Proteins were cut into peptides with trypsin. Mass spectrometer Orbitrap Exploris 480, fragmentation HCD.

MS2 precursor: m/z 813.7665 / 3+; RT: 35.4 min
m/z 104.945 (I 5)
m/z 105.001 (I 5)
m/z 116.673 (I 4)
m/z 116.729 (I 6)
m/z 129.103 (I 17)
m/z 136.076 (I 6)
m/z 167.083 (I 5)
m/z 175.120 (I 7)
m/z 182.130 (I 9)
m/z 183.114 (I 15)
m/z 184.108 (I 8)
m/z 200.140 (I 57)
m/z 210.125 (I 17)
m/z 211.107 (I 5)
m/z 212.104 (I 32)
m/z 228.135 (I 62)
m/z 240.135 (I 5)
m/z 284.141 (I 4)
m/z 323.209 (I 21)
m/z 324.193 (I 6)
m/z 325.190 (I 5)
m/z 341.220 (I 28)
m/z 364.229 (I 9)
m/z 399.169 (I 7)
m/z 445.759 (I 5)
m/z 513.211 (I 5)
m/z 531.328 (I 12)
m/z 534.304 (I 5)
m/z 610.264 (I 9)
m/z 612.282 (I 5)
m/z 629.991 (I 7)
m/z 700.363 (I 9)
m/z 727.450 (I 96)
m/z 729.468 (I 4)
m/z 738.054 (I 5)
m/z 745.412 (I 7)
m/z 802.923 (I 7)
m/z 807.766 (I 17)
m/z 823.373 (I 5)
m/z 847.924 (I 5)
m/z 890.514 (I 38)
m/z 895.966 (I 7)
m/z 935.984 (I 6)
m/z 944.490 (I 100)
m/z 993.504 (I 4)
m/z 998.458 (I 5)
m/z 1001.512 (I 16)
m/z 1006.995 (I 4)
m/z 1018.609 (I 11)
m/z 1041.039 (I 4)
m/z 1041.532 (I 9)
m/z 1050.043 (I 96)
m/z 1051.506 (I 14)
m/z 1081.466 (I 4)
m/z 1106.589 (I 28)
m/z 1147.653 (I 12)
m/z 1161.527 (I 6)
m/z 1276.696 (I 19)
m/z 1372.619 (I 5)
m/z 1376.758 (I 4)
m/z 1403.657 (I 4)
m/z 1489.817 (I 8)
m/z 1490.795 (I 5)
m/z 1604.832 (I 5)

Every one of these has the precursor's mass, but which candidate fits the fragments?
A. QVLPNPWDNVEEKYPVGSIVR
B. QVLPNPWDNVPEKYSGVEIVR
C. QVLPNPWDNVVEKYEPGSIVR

A, namely QVLPNPWDNVEEKYPVGSIVR.

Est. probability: 0.99
Annotated peaks:
175.12  y1
531.33  y5
727.45  y7
364.23  y7²⁺
890.51  y8
445.76  y8²⁺
1018.61  y9
1147.65  y10
1276.70  y11
1489.82  y13
745.41  y13²⁺
1604.83  y14
802.92  y14²⁺
895.97  y15²⁺
944.49  y16²⁺
1001.51  y17²⁺
1050.04  y18²⁺
700.36  y18³⁺
1106.59  y19²⁺
738.05  y19³⁺
228.14  b2
341.22  b3
935.98  y16-NH3²⁺
1041.04  y18-H2O²⁺
1041.53  y18-NH3²⁺
210.13  b2-H2O
211.11  b2-NH3
323.21  b3-H2O
324.19  b3-NH3
534.30  b5-H2O
1403.66  b12-H2O
847.92  b14-H2O²⁺
200.14  a2
807.77  precursor-H2O³⁺
184.11  internal-PN-CO
212.10  internal-PN
284.14  internal-PW
325.19  internal-LPN
399.17  internal-PWD
513.21  internal-NPWD
610.26  internal-PNPWD
612.28  internal-PWDNV
136.08  imm Y